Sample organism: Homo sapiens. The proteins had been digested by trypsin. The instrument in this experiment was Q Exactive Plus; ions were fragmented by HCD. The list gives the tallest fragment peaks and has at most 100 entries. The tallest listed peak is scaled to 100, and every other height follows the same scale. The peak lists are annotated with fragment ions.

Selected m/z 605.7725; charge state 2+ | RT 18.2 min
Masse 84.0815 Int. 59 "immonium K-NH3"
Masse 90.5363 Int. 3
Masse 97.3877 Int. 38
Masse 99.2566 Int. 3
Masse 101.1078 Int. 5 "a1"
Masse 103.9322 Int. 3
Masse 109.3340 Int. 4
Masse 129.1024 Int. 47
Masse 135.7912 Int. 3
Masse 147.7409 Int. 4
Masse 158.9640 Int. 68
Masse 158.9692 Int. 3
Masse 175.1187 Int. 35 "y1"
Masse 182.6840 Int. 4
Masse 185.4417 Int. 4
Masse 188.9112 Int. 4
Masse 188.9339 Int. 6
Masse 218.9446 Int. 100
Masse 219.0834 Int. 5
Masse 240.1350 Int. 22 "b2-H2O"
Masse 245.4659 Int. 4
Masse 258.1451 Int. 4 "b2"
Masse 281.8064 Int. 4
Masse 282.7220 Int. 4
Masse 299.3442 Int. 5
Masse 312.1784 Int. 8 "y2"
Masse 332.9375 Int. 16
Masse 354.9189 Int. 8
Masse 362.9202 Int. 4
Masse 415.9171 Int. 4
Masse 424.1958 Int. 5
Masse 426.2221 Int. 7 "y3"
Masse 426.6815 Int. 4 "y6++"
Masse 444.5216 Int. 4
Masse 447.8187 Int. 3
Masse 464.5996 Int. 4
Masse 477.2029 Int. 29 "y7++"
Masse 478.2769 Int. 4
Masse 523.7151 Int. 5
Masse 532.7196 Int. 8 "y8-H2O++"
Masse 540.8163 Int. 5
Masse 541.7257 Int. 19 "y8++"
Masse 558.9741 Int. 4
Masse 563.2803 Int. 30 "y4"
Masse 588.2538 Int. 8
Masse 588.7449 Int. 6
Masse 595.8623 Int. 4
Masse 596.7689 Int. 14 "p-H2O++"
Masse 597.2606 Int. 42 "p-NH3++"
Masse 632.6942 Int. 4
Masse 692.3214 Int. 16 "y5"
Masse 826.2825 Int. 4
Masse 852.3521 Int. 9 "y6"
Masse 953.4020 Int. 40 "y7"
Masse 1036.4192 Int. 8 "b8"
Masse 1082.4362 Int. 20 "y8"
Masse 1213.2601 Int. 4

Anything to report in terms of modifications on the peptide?
Yes, it is modified: carbamidomethylation on C4.

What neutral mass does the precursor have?
Subtract 1.00728 from the m/z and multiply the result by 2: 1209.530 Da.

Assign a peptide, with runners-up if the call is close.
  KETC[+57.0215]EHNHR [99%]

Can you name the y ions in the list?
y1, y2, y3, y4, y5, y6, y7 and y8.